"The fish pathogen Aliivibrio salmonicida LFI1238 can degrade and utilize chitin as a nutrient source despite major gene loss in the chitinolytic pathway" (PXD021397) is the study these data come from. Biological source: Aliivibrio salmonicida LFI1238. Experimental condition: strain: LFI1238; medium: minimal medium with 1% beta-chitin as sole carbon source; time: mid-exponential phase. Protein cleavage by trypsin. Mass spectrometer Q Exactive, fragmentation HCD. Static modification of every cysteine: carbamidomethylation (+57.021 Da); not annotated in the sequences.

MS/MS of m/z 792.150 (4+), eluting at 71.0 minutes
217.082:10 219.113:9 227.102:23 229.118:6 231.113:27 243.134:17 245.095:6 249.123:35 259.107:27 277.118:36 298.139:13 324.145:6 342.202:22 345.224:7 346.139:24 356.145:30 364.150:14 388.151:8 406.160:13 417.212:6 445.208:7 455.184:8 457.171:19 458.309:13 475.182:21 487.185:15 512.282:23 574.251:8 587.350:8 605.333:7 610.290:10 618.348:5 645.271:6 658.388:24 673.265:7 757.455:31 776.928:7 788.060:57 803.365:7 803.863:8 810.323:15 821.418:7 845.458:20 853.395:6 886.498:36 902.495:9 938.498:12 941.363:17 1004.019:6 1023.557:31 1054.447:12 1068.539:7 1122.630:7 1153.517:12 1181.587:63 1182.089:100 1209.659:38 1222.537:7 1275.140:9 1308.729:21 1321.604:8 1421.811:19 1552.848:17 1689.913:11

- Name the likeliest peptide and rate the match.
  1) VIEFESVPEEMWHMLVSVHEVAEIAVR (prob. 99%)

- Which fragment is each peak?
  217.08: int ES, 227.10: int PE, 229.12: int EV, 243.13: int IE, 249.12: int EF-CO, 259.11: int EF-H2O, 277.12: int EF, 324.15: int WH, 342.20: b3, 345.22: y3, 346.14: int FES-H2O, 356.15: int PEE, 364.15: int FES, 388.15: int EFE-H2O, 406.16: int EFE, 455.18: int MWH, 458.31: y4, 487.19: int PEEM, 512.28: y9^2, 587.35: y5, 605.33: y11^2, 658.39: y6, 673.27: int PEEMW, 757.46: y7, 776.93: y14^2, 788.06: y20^3, 810.32: int PEEMWH, 845.46: y15^2, 886.50: y8, 938.50: y16^2, 1004.02: y17^2, 1023.56: y9, 1068.54: y18^2, 1122.63: y10, 1181.59: y20^2, 1182.09: y20^2 isotope, 1209.66: y11, 1308.73: y12, 1421.81: y13, 1552.85: y14, 1689.91: y15

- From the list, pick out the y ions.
  y3, y4, y5, y6, y7, y8, y9, y10, y11, y12, y13, y14, y15, y16, y17, y18 and y20.